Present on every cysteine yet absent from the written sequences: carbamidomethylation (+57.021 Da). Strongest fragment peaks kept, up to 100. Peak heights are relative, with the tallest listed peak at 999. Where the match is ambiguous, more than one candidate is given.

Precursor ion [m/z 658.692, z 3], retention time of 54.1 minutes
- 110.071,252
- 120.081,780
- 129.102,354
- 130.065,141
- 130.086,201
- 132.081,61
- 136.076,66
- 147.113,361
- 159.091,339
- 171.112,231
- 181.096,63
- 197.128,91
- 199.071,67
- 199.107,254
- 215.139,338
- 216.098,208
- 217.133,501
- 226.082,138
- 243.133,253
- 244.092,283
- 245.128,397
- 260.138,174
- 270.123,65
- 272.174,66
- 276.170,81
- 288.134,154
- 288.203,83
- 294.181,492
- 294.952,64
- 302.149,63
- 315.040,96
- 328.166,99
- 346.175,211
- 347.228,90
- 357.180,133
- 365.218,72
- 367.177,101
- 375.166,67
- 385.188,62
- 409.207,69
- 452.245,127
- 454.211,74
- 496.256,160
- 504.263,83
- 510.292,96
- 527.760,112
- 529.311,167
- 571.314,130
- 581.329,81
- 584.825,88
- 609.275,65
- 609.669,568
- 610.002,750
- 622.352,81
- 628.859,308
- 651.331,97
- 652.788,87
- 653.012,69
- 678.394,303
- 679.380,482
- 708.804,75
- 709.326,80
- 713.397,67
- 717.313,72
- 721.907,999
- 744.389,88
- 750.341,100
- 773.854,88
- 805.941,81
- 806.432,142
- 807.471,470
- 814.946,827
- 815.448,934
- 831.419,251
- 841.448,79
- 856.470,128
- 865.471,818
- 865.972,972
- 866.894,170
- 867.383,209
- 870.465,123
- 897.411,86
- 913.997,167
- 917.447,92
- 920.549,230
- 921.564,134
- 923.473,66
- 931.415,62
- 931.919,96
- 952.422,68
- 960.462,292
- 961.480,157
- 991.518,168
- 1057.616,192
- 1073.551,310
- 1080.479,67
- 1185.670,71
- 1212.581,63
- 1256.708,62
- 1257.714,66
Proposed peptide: FPTWSVAQHLKGGLSAFK
Confidence: almost certain
Other possibilities: n/a
Chemical formula: C94H140N24O23 | Explained intensity: 71% | Bond coverage: 16 of 17 | Protein: Lysozyme g-like protein 2 (LYG2, Q86SG7) | Location: 163-180
Fragment ions:
* 147.113 = y1+
* 294.181 = y2+
* 365.218 = y3+
* 452.245 = y4+
* 622.352 = y6+
* 679.380 = y7+
* 807.471 = y8+
* 920.549 = y9+
* 1057.616 = y10+
* 529.311 = y10++
* 1185.670 = y11+
* 1256.708 = y12+
* 628.859 = y12++
* 678.394 = y13++
* 721.907 = y14++
* 814.946 = y15++
* 865.471 = y16++
* 913.997 = y17++
* 609.669 = y17+++
* 245.128 = b2+
* 346.175 = b3+
* 917.447 = b8+
* 527.760 = b9++
* 129.102 = y1-H2O+
* 130.086 = y1-NH3+
* 276.170 = y2-H2O+
* 584.825 = y11-NH3++
* 713.397 = y14-NH3++
* 805.941 = y15-H2O++
* 806.432 = y15-NH3++
* 856.470 = y16-H2O++
* 328.166 = b3-H2O+
* 217.133 = a2+
* 653.012 = parent-NH3+++
* 171.112 = VA internal
* 181.096 = PT-H2O internal
* 199.107 = PT internal
* 260.138 = TW-CO internal
* 270.123 = TW-H2O internal
* 288.134 = TW internal
* 367.177 = PTW-H2O internal
* 375.166 = TWS internal
* 385.188 = PTW internal
* 110.071 = imm H
* 120.081 = imm F
* 159.091 = imm W
* 610.002 = y17+++ iso1
* 815.448 = y15++ iso1
* 865.972 = y16++ iso1
* 1257.714 = y12+ iso1

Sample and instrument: The sample was sourced from Homo sapiens. Cleavage enzyme: trypsin. The experiment used HCD for fragmentation.